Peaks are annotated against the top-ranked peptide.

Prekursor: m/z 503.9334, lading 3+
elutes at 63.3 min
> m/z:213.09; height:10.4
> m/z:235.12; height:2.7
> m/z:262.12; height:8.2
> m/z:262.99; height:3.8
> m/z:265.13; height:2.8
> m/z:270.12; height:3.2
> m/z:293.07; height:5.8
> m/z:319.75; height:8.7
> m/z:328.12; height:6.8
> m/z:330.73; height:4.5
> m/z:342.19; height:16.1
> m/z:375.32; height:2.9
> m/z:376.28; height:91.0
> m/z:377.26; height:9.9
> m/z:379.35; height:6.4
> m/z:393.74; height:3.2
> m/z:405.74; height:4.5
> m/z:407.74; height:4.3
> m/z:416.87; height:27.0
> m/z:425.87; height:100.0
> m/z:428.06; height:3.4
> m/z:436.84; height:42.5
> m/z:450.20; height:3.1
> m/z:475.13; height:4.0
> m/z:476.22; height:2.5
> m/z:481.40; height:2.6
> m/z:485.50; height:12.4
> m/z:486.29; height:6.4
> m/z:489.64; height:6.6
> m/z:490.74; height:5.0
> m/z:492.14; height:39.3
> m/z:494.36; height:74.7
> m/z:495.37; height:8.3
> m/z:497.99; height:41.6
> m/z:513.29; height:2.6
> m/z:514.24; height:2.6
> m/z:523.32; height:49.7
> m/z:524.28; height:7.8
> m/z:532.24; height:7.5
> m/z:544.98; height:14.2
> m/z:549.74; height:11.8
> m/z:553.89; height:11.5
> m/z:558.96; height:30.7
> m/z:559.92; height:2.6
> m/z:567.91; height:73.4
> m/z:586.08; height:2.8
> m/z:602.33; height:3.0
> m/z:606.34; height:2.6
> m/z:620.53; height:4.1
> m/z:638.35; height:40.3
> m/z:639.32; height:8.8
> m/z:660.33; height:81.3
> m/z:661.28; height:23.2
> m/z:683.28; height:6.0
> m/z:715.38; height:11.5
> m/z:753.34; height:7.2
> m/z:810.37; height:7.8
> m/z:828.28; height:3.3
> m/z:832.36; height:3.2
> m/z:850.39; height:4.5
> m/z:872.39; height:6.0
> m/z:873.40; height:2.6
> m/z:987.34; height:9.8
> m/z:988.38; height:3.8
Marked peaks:
y2 2+ 262.12
b2 270.12
y3 2+ 319.75
b5 2+ 330.73
y1 376.28
y1 iso1 377.26
b6 2+ 379.35
y5-H2O 2+ 416.87
y5 2+ 425.87
b7 2+ 436.84
b8-H2O 2+ 485.50
y6 2+ 489.64
b8 2+ 494.36
p-H2O 3+ 497.99
b4-H2O 514.24
y2 523.32
y2 iso1 524.28
b4 532.24
b9-H2O 2+ 558.96
b9 2+ 567.91
y3 638.35
y3 iso1 639.32
b5 660.33
b5 iso1 661.28
y4 753.34
y5 850.39
b7 872.39
b7 iso1 873.40
b8 987.34
b8 iso1 988.38
Best match: LRFDQPDDFK(+229.16) - near certain, 99%
Modifications: a TMT 6/10/11-plex tag on K10
Chemical formula: C66[13C]4H105N16[15N]O20
Theoretical neutral mass: 1508.7826 Da
Mass error: -2.8 ppm
Share of listed intensity explained: 78%
Backbone bonds with an ion: 7 of 9
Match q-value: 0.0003
Source protein: Basement membrane-specific heparan sulfate proteoglycan core protein (HSPG2, P98160)
Position in protein: 542-551
Residues whose order the peaks leave open: L1-R2, F3-D4

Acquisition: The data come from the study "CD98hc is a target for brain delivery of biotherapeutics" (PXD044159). Material from Homo sapiens was analysed. Enzymatic digestion was performed using trypsin. Recorded with CID fragmentation (instrument: Orbitrap Fusion). Low-resolution MS/MS; allow 0.5 m/z on fragment masses.